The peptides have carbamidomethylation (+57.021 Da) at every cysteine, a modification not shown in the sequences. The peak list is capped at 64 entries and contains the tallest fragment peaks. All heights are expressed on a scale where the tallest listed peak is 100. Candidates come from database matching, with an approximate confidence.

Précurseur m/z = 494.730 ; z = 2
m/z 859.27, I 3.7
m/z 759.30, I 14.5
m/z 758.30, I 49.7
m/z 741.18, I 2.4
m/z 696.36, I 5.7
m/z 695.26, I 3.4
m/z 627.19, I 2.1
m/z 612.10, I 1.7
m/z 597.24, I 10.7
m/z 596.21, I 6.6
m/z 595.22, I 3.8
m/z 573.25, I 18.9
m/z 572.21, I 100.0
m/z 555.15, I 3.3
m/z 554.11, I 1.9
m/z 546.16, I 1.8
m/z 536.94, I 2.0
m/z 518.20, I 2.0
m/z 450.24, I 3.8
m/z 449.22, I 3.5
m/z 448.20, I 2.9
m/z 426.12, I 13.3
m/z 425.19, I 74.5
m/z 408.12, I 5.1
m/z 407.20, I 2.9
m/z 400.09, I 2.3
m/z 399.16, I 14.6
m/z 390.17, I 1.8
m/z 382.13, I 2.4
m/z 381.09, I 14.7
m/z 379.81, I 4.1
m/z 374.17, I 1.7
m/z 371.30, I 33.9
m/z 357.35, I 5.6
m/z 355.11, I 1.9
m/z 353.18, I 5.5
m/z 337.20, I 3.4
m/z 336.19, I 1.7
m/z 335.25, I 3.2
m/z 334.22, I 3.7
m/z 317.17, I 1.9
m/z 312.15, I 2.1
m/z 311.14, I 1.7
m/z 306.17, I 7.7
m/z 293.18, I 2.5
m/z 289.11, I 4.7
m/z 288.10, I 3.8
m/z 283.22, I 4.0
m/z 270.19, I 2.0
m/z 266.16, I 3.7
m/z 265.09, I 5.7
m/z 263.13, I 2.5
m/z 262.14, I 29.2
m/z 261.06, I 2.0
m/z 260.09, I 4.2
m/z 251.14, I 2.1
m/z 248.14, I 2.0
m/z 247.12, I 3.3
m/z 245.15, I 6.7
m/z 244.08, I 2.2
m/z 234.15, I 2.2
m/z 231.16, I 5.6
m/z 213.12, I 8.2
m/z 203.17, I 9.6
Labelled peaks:
m/z 262.14: y(2)
m/z 425.19: y(3)
m/z 572.21: y(4)
m/z 758.30: y(5)
m/z 231.16: b(2)
m/z 244.08: y(2)-H2O
m/z 245.15: y(2)-NH3
m/z 407.20: y(3)-H2O
m/z 408.12: y(3)-NH3
m/z 213.12: b(2)-H2O
m/z 399.16: b(3)-H2O
m/z 203.17: a(2)
m/z 400.09: b(3)-H2O iso1
m/z 426.12: y(3) iso1
m/z 573.25: y(4) iso1
m/z 759.30: y(5) iso1
Best hit: ETWFYSR
Confidence: high, 99%
Lower-ranked matches: n/a
Calculated monoisotopic mass: 987.4450 Da
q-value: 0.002
From protein: Histidine biosynthesis bifunctional protein HisIE (hisI, O34912)
Organism: Bacillus subtilis

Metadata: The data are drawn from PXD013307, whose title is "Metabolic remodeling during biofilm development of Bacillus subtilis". Sample species: Bacillus subtilis subsp. subtilis NCIB 3610 = ATCC 6051 = DSM 10. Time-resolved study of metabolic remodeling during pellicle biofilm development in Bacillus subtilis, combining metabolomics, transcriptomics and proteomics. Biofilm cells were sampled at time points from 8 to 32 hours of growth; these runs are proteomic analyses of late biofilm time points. Sample conditions: strain: NCIB 3610; material: pellicle biofilm cells; time: 28 h. Digested with trypsin. Which fragmentation method? HCD. Fragments were measured at unit resolution, so match them within 0.5 m/z.